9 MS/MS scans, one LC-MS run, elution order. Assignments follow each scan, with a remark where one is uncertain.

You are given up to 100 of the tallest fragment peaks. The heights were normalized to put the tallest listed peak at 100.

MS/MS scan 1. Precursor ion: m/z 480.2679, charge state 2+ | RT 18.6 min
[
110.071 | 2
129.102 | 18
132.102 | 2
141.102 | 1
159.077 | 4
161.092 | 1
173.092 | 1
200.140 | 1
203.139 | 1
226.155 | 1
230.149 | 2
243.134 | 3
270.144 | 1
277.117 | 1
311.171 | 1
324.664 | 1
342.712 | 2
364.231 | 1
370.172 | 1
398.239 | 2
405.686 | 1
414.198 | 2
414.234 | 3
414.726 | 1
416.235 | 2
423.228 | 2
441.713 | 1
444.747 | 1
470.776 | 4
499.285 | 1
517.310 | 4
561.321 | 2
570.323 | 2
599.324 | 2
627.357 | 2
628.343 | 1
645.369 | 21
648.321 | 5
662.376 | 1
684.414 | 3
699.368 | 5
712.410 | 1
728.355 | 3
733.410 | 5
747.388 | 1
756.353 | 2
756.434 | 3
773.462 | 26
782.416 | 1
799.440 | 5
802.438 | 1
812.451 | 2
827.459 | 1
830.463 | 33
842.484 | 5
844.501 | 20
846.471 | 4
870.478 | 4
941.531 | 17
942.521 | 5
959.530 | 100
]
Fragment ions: 159.077 is a2 | 161.092 is y2 | 517.310 is y5 | 599.324 is b5 | 627.357 is y6-H2O | 628.343 is y6-NH3 | 645.369 is y6 | 684.414 is a6 | 712.410 is b6 | 756.434 is y7-NH3 | 773.462 is y7 | 782.416 is b7-NH3 | 799.440 is b7 | 842.484 is a8 | 844.501 is y8 | 870.478 is b8 | 959.530 is prec
Proposed sequence: DAKQRLSAA, firm
Likely interfering peptide: KPATKTAEL, charge 2, m/z 479.78; its peaks: 132.102 is y1 | 226.155 is b2 | 398.239 is b4 | 561.321 is y5 | 662.376 is y6 | 733.410 is y7 | 827.459 is b8 | 830.463 is y8

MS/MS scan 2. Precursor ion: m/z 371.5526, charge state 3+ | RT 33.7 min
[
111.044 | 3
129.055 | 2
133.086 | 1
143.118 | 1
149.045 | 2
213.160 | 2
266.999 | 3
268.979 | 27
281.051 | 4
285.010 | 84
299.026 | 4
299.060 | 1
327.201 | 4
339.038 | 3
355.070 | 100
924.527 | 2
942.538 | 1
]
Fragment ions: 143.118 is a2 | 327.201 is y3-H2O | 924.527 is y8-H2O | 942.538 is y8
Proposed sequence: GLEAIQRTPK, tentative

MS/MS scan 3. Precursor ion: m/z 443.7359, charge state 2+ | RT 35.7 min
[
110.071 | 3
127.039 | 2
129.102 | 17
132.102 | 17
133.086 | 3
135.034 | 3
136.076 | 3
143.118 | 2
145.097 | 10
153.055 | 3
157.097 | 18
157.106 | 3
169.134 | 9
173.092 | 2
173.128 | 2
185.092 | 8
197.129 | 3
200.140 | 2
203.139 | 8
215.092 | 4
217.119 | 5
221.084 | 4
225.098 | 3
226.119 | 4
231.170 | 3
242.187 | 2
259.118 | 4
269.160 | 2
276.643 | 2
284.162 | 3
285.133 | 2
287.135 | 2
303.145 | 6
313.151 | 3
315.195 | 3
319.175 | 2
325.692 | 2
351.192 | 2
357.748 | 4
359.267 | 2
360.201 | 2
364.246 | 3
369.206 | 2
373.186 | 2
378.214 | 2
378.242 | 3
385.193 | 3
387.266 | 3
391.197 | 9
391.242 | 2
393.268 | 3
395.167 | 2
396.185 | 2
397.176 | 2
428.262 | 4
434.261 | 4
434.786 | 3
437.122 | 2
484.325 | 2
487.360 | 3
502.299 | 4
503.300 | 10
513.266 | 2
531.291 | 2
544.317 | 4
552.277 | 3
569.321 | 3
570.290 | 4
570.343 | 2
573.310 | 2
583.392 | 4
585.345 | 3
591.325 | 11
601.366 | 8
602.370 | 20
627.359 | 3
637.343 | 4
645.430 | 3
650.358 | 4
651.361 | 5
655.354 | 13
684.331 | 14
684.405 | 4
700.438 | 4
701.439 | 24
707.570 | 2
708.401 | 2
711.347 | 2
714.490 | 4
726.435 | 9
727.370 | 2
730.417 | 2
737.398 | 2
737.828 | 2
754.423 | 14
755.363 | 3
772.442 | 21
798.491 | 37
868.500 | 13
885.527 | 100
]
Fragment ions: 132.102 is y1 | 169.134 is a2 | 197.129 is b2 | 203.139 is y2 | 513.266 is b5 | 552.277 is b6-H2O | 570.290 is b6 | 684.331 is b7 | 727.370 is a8 | 755.363 is b8
Proposed sequence: VPQSTGNAL, good

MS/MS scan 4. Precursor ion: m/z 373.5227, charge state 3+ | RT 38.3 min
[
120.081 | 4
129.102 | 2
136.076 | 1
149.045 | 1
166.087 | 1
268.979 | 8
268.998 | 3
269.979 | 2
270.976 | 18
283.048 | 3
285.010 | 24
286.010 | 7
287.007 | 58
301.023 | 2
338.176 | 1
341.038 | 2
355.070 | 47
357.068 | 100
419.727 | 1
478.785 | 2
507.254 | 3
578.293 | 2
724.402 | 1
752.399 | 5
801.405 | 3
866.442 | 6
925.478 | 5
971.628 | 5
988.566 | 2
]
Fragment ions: 120.081 is Imm-F | 166.087 is y1 | 724.402 is a6 | 752.399 is b6 | 866.442 is b7
Proposed sequence: RPRMPNNSF, good

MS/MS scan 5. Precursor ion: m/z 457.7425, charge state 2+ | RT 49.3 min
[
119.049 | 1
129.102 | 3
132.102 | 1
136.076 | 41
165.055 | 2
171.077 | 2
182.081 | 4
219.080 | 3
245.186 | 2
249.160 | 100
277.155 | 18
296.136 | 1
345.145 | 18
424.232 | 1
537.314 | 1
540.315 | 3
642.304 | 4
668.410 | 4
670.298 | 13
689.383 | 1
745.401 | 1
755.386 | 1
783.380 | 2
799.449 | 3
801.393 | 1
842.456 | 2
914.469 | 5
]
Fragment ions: 132.102 is y1 | 219.080 is a2 | 245.186 is y2 | 540.315 is y5 | 642.304 is a6 | 668.410 is y6 | 670.298 is b6 | 755.386 is a7 | 783.380 is b7 | 799.449 is y7
Proposed sequence: DMKSAHLL, good

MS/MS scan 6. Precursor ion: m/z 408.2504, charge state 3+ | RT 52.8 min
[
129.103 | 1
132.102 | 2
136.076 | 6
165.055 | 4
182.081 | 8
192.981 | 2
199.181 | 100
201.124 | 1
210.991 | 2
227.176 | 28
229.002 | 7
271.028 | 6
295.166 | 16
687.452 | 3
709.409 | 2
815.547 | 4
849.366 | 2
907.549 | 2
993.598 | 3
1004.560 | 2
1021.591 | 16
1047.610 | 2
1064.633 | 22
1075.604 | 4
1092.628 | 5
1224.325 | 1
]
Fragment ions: 709.409 is b6 | 907.549 is b8 | 993.598 is a9 | 1004.560 is b9-NH3 | 1021.591 is b9 | 1064.633 is a10 | 1075.604 is b10-NH3 | 1092.628 is b10
Proposed sequence: RPIEGRVVNAL-[Amidated], good

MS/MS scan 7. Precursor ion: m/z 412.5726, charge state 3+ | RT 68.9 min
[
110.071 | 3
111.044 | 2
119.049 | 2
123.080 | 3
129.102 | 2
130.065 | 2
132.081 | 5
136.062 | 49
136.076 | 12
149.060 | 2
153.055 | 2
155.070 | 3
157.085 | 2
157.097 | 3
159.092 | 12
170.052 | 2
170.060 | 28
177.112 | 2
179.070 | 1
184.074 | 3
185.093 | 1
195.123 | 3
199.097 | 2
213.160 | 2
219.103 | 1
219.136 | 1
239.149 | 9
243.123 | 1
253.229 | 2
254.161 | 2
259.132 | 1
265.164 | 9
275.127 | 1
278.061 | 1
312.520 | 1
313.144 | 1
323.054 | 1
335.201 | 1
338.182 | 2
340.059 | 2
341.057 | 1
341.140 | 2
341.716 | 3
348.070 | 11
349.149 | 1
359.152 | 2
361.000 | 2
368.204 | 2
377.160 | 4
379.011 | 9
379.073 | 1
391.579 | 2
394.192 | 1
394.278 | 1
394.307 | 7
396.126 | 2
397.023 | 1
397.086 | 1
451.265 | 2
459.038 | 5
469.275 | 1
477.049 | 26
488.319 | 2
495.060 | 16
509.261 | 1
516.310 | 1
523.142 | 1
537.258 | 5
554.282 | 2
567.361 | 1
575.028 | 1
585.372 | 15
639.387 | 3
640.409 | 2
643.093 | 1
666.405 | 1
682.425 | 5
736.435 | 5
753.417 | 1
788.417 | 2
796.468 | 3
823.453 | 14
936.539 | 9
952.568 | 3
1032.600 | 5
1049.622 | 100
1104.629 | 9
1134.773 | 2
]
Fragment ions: 159.092 is Imm-W | 341.716 is y6++ | 368.204 is internal-PRN | 488.319 is y4 | 516.310 is y9-H2O++ | 537.258 is b4-NH3 | 554.282 is b4 | 567.361 is y5-H2O | 585.372 is y5 | 682.425 is y6 | 796.468 is y7 | 952.568 is y8 | 1032.600 is y9-NH3 | 1049.622 is y9
Proposed sequence: WPRNPPSRLL, firm

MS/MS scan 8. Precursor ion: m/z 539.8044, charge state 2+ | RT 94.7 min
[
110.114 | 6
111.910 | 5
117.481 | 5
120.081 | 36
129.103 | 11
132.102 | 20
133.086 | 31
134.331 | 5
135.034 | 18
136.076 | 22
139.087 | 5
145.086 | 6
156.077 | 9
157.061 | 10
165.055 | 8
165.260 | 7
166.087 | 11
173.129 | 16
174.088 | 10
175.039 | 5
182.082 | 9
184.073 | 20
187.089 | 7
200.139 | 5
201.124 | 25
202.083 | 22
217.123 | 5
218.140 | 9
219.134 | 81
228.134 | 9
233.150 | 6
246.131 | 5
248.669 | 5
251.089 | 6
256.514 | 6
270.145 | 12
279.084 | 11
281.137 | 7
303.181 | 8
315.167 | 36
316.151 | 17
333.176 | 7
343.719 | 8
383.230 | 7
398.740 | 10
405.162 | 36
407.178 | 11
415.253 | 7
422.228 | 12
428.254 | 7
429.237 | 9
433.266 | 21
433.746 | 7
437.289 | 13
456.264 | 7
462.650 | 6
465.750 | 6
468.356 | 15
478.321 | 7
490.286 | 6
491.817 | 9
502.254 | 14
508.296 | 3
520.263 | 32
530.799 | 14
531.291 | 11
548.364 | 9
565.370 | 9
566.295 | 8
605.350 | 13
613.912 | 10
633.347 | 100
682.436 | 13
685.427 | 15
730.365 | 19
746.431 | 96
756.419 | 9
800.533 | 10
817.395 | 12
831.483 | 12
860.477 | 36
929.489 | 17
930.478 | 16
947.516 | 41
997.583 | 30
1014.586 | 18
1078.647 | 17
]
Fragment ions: 132.102 is y1 | 174.088 is internal-NS-CO | 184.073 is internal-NS-H2O | 200.139 is internal-IN-CO | 201.124 is y2-H2O | 202.083 is internal-NS | 219.134 is y2 | 228.134 is internal-IN | 251.089 is a2 | 279.084 is b2 | 315.167 is y3-H2O | 316.151 is y3-NH3 | 333.176 is y3 | 407.178 is b3 | 422.228 is b7-NH3++ | 428.254 is y4-H2O | 429.237 is y4-NH3 | 456.264 is b4-CH4SO | 468.356 is internal-KLII | 502.254 is b4-H2O | 520.263 is b4 | 530.799 is prec-H2O++ | 531.291 is prec-NH3++ | 605.350 is a5 | 633.347 is b5 | 682.436 is b6-CH4SO | 746.431 is b6 | 800.533 is y7 | 860.477 is b7 | 929.489 is b8-H2O | 930.478 is b8-NH3 | 947.516 is b8
Proposed sequence: MM[Oxidation]KLIINSL, tentative / M[Oxidation]MKLIINSL, tentative
The site of the modification is ambiguous.

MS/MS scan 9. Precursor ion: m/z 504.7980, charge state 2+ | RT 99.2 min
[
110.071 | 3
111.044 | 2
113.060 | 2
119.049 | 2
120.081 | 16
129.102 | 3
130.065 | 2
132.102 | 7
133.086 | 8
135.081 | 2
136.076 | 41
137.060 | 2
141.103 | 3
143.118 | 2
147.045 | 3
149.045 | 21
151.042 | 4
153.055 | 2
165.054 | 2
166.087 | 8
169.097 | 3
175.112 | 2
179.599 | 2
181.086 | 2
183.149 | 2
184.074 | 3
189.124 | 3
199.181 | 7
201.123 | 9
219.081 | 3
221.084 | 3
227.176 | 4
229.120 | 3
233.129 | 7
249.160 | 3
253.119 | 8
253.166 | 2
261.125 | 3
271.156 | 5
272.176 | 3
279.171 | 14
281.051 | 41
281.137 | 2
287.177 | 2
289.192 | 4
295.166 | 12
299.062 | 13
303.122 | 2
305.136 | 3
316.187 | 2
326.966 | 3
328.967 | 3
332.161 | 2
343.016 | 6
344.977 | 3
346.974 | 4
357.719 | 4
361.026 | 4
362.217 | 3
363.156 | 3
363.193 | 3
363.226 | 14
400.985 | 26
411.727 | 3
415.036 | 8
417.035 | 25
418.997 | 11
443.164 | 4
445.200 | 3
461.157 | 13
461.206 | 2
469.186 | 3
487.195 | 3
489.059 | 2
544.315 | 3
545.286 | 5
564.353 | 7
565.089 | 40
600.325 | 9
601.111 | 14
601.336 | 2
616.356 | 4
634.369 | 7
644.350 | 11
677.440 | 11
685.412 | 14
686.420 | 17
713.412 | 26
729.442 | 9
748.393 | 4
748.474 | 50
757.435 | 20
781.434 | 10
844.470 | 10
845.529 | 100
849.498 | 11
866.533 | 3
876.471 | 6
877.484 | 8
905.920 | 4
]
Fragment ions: 132.102 is y1 | 136.076 is Imm-Y | 227.176 is y2-H2O | 233.129 is a2 | 261.125 is b2 | 332.161 is b3 | 564.353 is y4 | 677.440 is y5 | 748.474 is y6 | 845.529 is y7 | 849.498 is a7 | 877.484 is b7
Proposed sequence: YPAIRYLL, firm

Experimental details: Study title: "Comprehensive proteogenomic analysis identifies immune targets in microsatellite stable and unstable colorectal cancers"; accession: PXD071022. Material from Homo sapiens was analysed. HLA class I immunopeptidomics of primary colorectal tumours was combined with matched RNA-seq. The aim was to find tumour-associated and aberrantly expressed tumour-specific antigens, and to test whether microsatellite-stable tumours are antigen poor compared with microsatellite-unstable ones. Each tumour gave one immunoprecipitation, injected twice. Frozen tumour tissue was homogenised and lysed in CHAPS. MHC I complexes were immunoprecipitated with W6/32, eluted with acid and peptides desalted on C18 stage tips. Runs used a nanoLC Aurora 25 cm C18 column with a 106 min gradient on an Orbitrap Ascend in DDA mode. Experimental condition: material: primary tumor tissue (colon); clinical group: colorectal adenocarcinoma; extract: HLA class I peptides (W6/32 immunoprecipitation). Digestion enzyme: none used. Instrument of acquisition: Orbitrap Ascend.